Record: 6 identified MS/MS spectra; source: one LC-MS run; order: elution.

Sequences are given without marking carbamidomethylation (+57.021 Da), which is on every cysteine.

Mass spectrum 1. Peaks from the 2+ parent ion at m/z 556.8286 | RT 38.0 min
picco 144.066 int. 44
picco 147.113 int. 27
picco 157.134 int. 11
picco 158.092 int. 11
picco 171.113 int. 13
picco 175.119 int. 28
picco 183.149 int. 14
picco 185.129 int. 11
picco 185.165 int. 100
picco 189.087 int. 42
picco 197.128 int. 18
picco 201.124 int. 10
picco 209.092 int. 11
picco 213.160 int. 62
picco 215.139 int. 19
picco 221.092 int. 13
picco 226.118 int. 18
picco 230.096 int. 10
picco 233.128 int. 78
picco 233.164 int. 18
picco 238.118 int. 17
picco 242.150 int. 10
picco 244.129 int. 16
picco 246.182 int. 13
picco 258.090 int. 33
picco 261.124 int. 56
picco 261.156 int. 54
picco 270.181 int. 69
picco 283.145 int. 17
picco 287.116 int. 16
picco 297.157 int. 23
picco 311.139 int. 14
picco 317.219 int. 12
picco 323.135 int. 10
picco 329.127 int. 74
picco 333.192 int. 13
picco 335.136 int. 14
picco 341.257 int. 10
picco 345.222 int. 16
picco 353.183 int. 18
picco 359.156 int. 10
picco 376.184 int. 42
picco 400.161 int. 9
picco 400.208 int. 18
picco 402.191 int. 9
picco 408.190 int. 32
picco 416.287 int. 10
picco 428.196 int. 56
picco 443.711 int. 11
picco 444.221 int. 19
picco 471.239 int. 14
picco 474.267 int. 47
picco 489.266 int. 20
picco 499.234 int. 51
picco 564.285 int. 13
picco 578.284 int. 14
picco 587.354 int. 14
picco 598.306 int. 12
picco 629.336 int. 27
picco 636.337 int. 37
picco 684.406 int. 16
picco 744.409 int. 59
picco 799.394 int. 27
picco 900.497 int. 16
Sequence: LVGVPCAVAVK
ID confidence: high
Modified residues: only the fixed ones; Theoretical neutral mass: 1111.6424 Da; Explained intensity: 35%; Cleavages seen: 7 of 10
Peak annotations:
picco 144.066 int. 44 (?)
picco 147.113 int. 27 (y(1)+)
picco 157.134 int. 11 (?)
picco 158.092 int. 11 (?)
picco 171.113 int. 13 (?)
picco 175.119 int. 28 (?)
picco 183.149 int. 14 (?)
picco 185.129 int. 11 (?)
picco 185.165 int. 100 (a(2)+)
picco 189.087 int. 42 (?)
picco 197.128 int. 18 (?)
picco 201.124 int. 10 (?)
picco 209.092 int. 11 (?)
picco 213.160 int. 62 (b(2)+)
picco 215.139 int. 19 (?)
picco 221.092 int. 13 (?)
picco 226.118 int. 18 (?)
picco 230.096 int. 10 (?)
picco 233.128 int. 78 (?)
picco 233.164 int. 18 (?)
picco 238.118 int. 17 (?)
picco 242.150 int. 10 (internal AVA)
picco 244.129 int. 16 (?)
picco 246.182 int. 13 (y(2)+)
picco 258.090 int. 33 (?)
picco 261.124 int. 56 (?)
picco 261.156 int. 54 (?)
picco 270.181 int. 69 (b(3)+)
picco 283.145 int. 17 (?)
picco 287.116 int. 16 (?)
picco 297.157 int. 23 (?)
picco 311.139 int. 14 (?)
picco 317.219 int. 12 (y(3)+)
picco 323.135 int. 10 (?)
picco 329.127 int. 74 (internal PCA)
picco 333.192 int. 13 (?)
picco 335.136 int. 14 (?)
picco 341.257 int. 10 (?)
picco 345.222 int. 16 (?)
picco 353.183 int. 18 (?)
picco 359.156 int. 10 (?)
picco 376.184 int. 42 (?)
picco 400.161 int. 9 (?)
picco 400.208 int. 18 (?)
picco 402.191 int. 9 (?)
picco 408.190 int. 32 (?)
picco 416.287 int. 10 (y(4)+)
picco 428.196 int. 56 (internal VPCA)
picco 443.711 int. 11 (?)
picco 444.221 int. 19 (?)
picco 471.239 int. 14 (?)
picco 474.267 int. 47 (?)
picco 489.266 int. 20 (?)
picco 499.234 int. 51 (internal PCAVA)
picco 564.285 int. 13 (?)
picco 578.284 int. 14 (?)
picco 587.354 int. 14 (?)
picco 598.306 int. 12 (internal PCAVAV)
picco 629.336 int. 27 (?)
picco 636.337 int. 37 (?)
picco 684.406 int. 16 (?)
picco 744.409 int. 59 (y(7)+)
picco 799.394 int. 27 (?)
picco 900.497 int. 16 (y(9)+)
Probably mixed in: DTPYFIDNK, 2+, precursor 556.77. Ions: y(2)+ 261.156, y(3)+ 376.184, y(4)+ 489.266, y(5)+ 636.337, y(6)+ 799.394

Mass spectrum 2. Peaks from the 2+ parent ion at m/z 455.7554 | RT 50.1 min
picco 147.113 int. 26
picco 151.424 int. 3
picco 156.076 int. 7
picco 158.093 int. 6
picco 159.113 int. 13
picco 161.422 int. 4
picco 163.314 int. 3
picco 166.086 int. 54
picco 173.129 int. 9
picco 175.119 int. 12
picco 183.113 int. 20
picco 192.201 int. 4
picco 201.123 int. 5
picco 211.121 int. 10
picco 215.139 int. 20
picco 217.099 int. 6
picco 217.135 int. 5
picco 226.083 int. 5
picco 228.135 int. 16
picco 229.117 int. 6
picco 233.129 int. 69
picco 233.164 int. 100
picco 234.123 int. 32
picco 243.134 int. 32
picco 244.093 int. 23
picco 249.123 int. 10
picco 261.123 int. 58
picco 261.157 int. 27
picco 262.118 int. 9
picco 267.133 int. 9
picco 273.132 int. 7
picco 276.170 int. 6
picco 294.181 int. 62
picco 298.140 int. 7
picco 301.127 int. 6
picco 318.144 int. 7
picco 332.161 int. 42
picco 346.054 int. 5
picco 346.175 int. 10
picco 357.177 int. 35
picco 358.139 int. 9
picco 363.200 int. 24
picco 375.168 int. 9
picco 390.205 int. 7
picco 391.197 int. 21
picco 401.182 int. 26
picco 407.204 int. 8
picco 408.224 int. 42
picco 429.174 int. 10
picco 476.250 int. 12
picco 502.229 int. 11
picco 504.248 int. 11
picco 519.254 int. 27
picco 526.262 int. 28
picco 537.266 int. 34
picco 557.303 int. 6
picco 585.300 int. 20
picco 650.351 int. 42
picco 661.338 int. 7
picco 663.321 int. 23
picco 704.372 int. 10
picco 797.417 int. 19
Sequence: LFLENFK
ID confidence: high
Modified residues: none; Theoretical neutral mass: 909.4960 Da; Explained intensity: 38%; Cleavages seen: 6 of 6
Peak annotations:
picco 147.113 int. 26 (y(1)+)
picco 151.424 int. 3 (?)
picco 156.076 int. 7 (?)
picco 158.093 int. 6 (?)
picco 159.113 int. 13 (?)
picco 161.422 int. 4 (?)
picco 163.314 int. 3 (?)
picco 166.086 int. 54 (?)
picco 173.129 int. 9 (?)
picco 175.119 int. 12 (?)
picco 183.113 int. 20 (?)
picco 192.201 int. 4 (?)
picco 201.123 int. 5 (?)
picco 211.121 int. 10 (?)
picco 215.139 int. 20 (?)
picco 217.099 int. 6 (?)
picco 217.135 int. 5 (?)
picco 226.083 int. 5 (?)
picco 228.135 int. 16 (?)
picco 229.117 int. 6 (?)
picco 233.129 int. 69 (?)
picco 233.164 int. 100 (a(2)+)
picco 234.123 int. 32 (?)
picco 243.134 int. 32 (?)
picco 244.093 int. 23 (?)
picco 249.123 int. 10 (?)
picco 261.123 int. 58 (?)
picco 261.157 int. 27 (b(2)+)
picco 262.118 int. 9 (?)
picco 267.133 int. 9 (?)
picco 273.132 int. 7 (?)
picco 276.170 int. 6 (y(2)-H2O+)
picco 294.181 int. 62 (y(2)+)
picco 298.140 int. 7 (?)
picco 301.127 int. 6 (?)
picco 318.144 int. 7 (?)
picco 332.161 int. 42 (?)
picco 346.054 int. 5 (?)
picco 346.175 int. 10 (?)
picco 357.177 int. 35 (internal LEN)
picco 358.139 int. 9 (?)
picco 363.200 int. 24 (?)
picco 375.168 int. 9 (?)
picco 390.205 int. 7 (y(6)-H2O++)
picco 391.197 int. 21 (y(3)-NH3+)
picco 401.182 int. 26 (?)
picco 407.204 int. 8 (?)
picco 408.224 int. 42 (y(3)+)
picco 429.174 int. 10 (?)
picco 476.250 int. 12 (?)
picco 502.229 int. 11 (?)
picco 504.248 int. 11 (internal FLEN)
picco 519.254 int. 27 (y(4)-H2O+)
picco 526.262 int. 28 (?)
picco 537.266 int. 34 (y(4)+)
picco 557.303 int. 6 (?)
picco 585.300 int. 20 (?)
picco 650.351 int. 42 (y(5)+)
picco 661.338 int. 7 (?)
picco 663.321 int. 23 (?)
picco 704.372 int. 10 (?)
picco 797.417 int. 19 (y(6)+)

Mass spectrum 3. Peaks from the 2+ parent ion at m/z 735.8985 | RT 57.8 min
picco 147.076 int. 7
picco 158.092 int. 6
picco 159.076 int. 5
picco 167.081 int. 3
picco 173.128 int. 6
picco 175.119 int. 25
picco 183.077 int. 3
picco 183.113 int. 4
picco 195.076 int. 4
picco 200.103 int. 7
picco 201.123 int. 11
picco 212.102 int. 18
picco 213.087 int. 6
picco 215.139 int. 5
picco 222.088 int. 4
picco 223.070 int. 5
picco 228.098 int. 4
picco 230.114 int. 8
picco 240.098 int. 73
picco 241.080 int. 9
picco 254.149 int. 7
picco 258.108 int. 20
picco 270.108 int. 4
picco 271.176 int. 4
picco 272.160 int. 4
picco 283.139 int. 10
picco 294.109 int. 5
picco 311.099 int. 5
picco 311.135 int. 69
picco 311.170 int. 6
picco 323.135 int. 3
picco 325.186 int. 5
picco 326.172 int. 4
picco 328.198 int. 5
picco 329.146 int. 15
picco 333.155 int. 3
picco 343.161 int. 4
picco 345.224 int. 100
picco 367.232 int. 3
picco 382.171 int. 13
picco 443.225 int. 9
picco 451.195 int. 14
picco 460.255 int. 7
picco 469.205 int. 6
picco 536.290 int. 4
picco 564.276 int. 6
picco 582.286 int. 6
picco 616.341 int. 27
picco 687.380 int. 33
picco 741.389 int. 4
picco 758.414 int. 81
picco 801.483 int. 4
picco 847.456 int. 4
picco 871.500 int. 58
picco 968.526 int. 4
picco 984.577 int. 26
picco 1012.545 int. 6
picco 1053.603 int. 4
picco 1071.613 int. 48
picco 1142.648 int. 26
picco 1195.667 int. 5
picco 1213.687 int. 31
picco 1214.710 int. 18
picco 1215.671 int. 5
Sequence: EQAASLIAAGVDGLR
ID confidence: high
Modified residues: none; Theoretical neutral mass: 1469.7838 Da; Explained intensity: 82%; Cleavages seen: 11 of 14
Peak annotations:
picco 147.076 int. 7 (?)
picco 158.092 int. 6 (y(1)-NH3+)
picco 159.076 int. 5 (internal AS)
picco 167.081 int. 3 (?)
picco 173.128 int. 6 (internal SL-CO)
picco 175.119 int. 25 (y(1)+)
picco 183.077 int. 3 (?)
picco 183.113 int. 4 (internal SL-H2O)
picco 195.076 int. 4 (?)
picco 200.103 int. 7 (internal QA)
picco 201.123 int. 11 (internal SL)
picco 212.102 int. 18 (?)
picco 213.087 int. 6 (?)
picco 215.139 int. 5 (?)
picco 222.088 int. 4 (?)
picco 223.070 int. 5 (?)
picco 228.098 int. 4 (?)
picco 230.114 int. 8 (a(2)+)
picco 240.098 int. 73 (b(2)-H2O+)
picco 241.080 int. 9 (b(2)-NH3+)
picco 254.149 int. 7 (internal ASL-H2O)
picco 258.108 int. 20 (b(2)+)
picco 270.108 int. 4 (?)
picco 271.176 int. 4 (y(2)-NH3+)
picco 272.160 int. 4 (internal ASL)
picco 283.139 int. 10 (?)
picco 294.109 int. 5 (?)
picco 311.099 int. 5 (?)
picco 311.135 int. 69 (b(3)-H2O+)
picco 311.170 int. 6 (?)
picco 323.135 int. 3 (?)
picco 325.186 int. 5 (?)
picco 326.172 int. 4 (?)
picco 328.198 int. 5 (y(3)-NH3+)
picco 329.146 int. 15 (b(3)+)
picco 333.155 int. 3 (?)
picco 343.161 int. 4 (internal AGVD)
picco 345.224 int. 100 (y(3)+)
picco 367.232 int. 3 (?)
picco 382.171 int. 13 (b(4)-H2O+)
picco 443.225 int. 9 (y(4)-NH3+)
picco 451.195 int. 14 (?)
picco 460.255 int. 7 (y(4)+)
picco 469.205 int. 6 (b(5)-H2O+)
picco 536.290 int. 4 (?)
picco 564.276 int. 6 (?)
picco 582.286 int. 6 (b(6)-H2O+)
picco 616.341 int. 27 (y(6)+)
picco 687.380 int. 33 (y(7)+)
picco 741.389 int. 4 (y(8)-NH3+)
picco 758.414 int. 81 (y(8)+)
picco 801.483 int. 4 (?)
picco 847.456 int. 4 (?)
picco 871.500 int. 58 (y(9)+)
picco 968.526 int. 4 (?)
picco 984.577 int. 26 (y(10)+)
picco 1012.545 int. 6 (?)
picco 1053.603 int. 4 (y(11)-H2O+)
picco 1071.613 int. 48 (y(11)+)
picco 1142.648 int. 26 (y(12)+)
picco 1195.667 int. 5 (y(13)-H2O+)
picco 1213.687 int. 31 (y(13)+)
picco 1214.710 int. 18 (?)
picco 1215.671 int. 5 (?)

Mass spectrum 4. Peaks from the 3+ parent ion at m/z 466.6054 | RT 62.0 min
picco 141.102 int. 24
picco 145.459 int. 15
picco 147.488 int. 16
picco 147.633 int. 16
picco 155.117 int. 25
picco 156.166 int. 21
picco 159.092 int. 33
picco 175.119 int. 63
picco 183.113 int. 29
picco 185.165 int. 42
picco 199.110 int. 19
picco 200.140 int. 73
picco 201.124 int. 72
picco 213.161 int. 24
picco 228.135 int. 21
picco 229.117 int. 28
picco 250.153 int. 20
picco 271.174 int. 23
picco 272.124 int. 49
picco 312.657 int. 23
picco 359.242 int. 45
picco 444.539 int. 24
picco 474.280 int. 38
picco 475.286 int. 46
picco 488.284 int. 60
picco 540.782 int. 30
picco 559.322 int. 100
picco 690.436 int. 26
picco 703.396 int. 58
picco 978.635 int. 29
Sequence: VIDISPTIAEAIR
ID confidence: fairly high
Modified residues: none; Theoretical neutral mass: 1396.7926 Da; Explained intensity: 37%; Cleavages seen: 5 of 12
Peak annotations:
picco 141.102 int. 24 (?)
picco 145.459 int. 15 (?)
picco 147.488 int. 16 (?)
picco 147.633 int. 16 (?)
picco 155.117 int. 25 (?)
picco 156.166 int. 21 (?)
picco 159.092 int. 33 (?)
picco 175.119 int. 63 (y(1)+)
picco 183.113 int. 29 (?)
picco 185.165 int. 42 (a(2)+)
picco 199.110 int. 19 (?)
picco 200.140 int. 73 (?)
picco 201.124 int. 72 (?)
picco 213.161 int. 24 (b(2)+)
picco 228.135 int. 21 (?)
picco 229.117 int. 28 (?)
picco 250.153 int. 20 (?)
picco 271.174 int. 23 (y(2)-NH3+)
picco 272.124 int. 49 (internal AEA)
picco 312.657 int. 23 (?)
picco 359.242 int. 45 (y(3)+)
picco 444.539 int. 24 (?)
picco 474.280 int. 38 (?)
picco 475.286 int. 46 (?)
picco 488.284 int. 60 (y(4)+)
picco 540.782 int. 30 (?)
picco 559.322 int. 100 (y(5)+)
picco 690.436 int. 26 (?)
picco 703.396 int. 58 (?)
picco 978.635 int. 29 (?)

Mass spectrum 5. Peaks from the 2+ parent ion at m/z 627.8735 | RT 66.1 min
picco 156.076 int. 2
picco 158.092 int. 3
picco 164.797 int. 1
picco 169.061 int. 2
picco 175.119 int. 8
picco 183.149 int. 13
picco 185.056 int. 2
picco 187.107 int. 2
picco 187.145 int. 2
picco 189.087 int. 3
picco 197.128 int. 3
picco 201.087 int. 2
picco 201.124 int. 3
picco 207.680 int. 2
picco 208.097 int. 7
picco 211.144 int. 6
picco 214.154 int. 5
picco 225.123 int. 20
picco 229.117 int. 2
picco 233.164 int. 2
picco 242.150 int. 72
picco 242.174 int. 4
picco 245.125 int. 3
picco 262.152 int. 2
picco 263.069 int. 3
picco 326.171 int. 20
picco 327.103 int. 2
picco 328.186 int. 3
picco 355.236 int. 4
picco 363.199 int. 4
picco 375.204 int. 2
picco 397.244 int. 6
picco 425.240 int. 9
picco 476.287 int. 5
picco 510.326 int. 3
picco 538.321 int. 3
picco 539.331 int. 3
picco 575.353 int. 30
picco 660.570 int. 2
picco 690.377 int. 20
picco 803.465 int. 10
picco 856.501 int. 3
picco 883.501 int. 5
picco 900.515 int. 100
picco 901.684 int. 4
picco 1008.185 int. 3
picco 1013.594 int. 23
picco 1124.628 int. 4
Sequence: IQIPIDVLTSR
ID confidence: high
Modified residues: none; Theoretical neutral mass: 1253.7343 Da; Explained intensity: 86%; Cleavages seen: 9 of 10
Peak annotations:
picco 156.076 int. 2 (?)
picco 158.092 int. 3 (y(1)-NH3+)
picco 164.797 int. 1 (?)
picco 169.061 int. 2 (?)
picco 175.119 int. 8 (y(1)+)
picco 183.149 int. 13 (internal IP-CO)
picco 185.056 int. 2 (?)
picco 187.107 int. 2 (?)
picco 187.145 int. 2 (?)
picco 189.087 int. 3 (internal TS)
picco 197.128 int. 3 (?)
picco 201.087 int. 2 (?)
picco 201.124 int. 3 (internal ID-CO)
picco 207.680 int. 2 (?)
picco 208.097 int. 7 (?)
picco 211.144 int. 6 (internal IP)
picco 214.154 int. 5 (a(2)+)
picco 225.123 int. 20 (b(2)-NH3+)
picco 229.117 int. 2 (internal ID)
picco 233.164 int. 2 (?)
picco 242.150 int. 72 (b(2)+)
picco 242.174 int. 4 (?)
picco 245.125 int. 3 (y(2)-NH3+)
picco 262.152 int. 2 (y(2)+)
picco 263.069 int. 3 (?)
picco 326.171 int. 20 (internal PID)
picco 327.103 int. 2 (?)
picco 328.186 int. 3 (internal IDV)
picco 355.236 int. 4 (b(3)+)
picco 363.199 int. 4 (y(3)+)
picco 375.204 int. 2 (?)
picco 397.244 int. 6 (?)
picco 425.240 int. 9 (internal PIDV)
picco 476.287 int. 5 (y(4)+)
picco 510.326 int. 3 (?)
picco 538.321 int. 3 (internal PIDVL)
picco 539.331 int. 3 (?)
picco 575.353 int. 30 (y(5)+)
picco 660.570 int. 2 (?)
picco 690.377 int. 20 (y(6)+)
picco 803.465 int. 10 (y(7)+)
picco 856.501 int. 3 (?)
picco 883.501 int. 5 (y(8)-NH3+)
picco 900.515 int. 100 (y(8)+)
picco 901.684 int. 4 (?)
picco 1008.185 int. 3 (?)
picco 1013.594 int. 23 (y(9)+)
picco 1124.628 int. 4 (y(10)-NH3+)

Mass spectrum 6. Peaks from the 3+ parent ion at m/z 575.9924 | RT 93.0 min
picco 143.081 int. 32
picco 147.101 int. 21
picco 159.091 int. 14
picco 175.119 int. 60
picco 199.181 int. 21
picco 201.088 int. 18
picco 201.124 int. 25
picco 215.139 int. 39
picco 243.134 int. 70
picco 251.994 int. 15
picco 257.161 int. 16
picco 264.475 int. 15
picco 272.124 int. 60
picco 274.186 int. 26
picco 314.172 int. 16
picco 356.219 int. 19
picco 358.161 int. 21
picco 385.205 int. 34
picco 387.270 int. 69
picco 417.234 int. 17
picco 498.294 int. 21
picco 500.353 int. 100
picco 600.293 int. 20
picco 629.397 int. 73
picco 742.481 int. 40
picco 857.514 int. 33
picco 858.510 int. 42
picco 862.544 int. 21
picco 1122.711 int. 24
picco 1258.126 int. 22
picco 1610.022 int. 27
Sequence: AAEILELEDLEILVR
ID confidence: high
Modified residues: none; Theoretical neutral mass: 1724.9560 Da; Explained intensity: 72%; Cleavages seen: 11 of 14
Peak annotations:
picco 143.081 int. 32 (b(2)+)
picco 147.101 int. 21 (?)
picco 159.091 int. 14 (?)
picco 175.119 int. 60 (y(1)+)
picco 199.181 int. 21 (?)
picco 201.088 int. 18 (internal AE)
picco 201.124 int. 25 (?)
picco 215.139 int. 39 (internal EI-CO)
picco 243.134 int. 70 (internal EI)
picco 251.994 int. 15 (?)
picco 257.161 int. 16 (y(2)-NH3+)
picco 264.475 int. 15 (?)
picco 272.124 int. 60 (b(3)+)
picco 274.186 int. 26 (y(2)+)
picco 314.172 int. 16 (internal AEI)
picco 356.219 int. 19 (internal EIL)
picco 358.161 int. 21 (internal LED)
picco 385.205 int. 34 (b(4)+)
picco 387.270 int. 69 (y(3)+)
picco 417.234 int. 17 (?)
picco 498.294 int. 21 (b(5)+)
picco 500.353 int. 100 (y(4)+)
picco 600.293 int. 20 (?)
picco 629.397 int. 73 (y(5)+)
picco 742.481 int. 40 (y(6)+)
picco 857.514 int. 33 (y(7)+)
picco 858.510 int. 42 (?)
picco 862.544 int. 21 (?)
picco 1122.711 int. 24 (?)
picco 1258.126 int. 22 (?)
picco 1610.022 int. 27 (?)

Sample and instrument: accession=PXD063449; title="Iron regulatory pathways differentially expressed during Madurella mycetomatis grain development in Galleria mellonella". Sample from Madurella mycetomatis. The sample: strain: MM55; material: mycelia; treatment: iron limitation; time: 7 days; medium: iron-deplete yeast nitrogen base with glucose and glutamine, pH 6.5; extract: SDS lysate, FASP tryptic digest. Peptides were produced with trypsin as the protease. The fragmentation method was HCD, and the measurements were made on Q Exactive.